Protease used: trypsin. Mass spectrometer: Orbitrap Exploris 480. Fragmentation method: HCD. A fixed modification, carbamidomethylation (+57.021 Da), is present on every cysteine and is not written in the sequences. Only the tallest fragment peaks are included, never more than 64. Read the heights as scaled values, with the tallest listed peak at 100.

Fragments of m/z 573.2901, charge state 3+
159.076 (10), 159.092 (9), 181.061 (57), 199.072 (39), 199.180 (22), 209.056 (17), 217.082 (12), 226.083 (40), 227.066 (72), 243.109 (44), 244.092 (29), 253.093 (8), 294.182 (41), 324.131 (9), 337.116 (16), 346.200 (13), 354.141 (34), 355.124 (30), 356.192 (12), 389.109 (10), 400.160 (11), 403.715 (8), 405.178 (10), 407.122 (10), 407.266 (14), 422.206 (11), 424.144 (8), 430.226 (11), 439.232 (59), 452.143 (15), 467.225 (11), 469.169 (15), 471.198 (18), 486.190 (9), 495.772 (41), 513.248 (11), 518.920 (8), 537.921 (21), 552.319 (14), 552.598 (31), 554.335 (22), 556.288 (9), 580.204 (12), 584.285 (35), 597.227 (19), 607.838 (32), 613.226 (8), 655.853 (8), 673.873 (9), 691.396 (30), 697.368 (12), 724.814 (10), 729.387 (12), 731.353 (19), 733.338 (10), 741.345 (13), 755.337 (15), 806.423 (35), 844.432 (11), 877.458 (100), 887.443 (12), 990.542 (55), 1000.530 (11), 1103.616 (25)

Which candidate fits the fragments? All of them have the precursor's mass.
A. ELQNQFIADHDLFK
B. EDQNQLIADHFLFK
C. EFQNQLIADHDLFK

B - EDQNQLIADHFLFK.

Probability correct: 0.99
Peak annotations: 294.182 is y2, 407.266 is y3, 554.335 is y4, 691.396 is y5, 346.200 is y5^2, 806.423 is y6, 403.715 is y6^2, 877.458 is y7, 439.232 is y7^2, 990.542 is y8, 495.772 is y8^2, 1103.616 is y9, 552.319 is y9^2, 430.226 is y7-18^2, 607.838 is y10-17^2, 227.066 is b2-18, 355.124 is b3-18, 469.169 is b4-18, 597.227 is b5-18, 217.082 is a2, 243.109 is int QN, 244.092 is int DQ, 253.093 is int DH, 324.131 is int ADH, 356.192 is int NQL, 400.160 is int DHF, 471.198 is int ADHF, 513.248 is int DHFL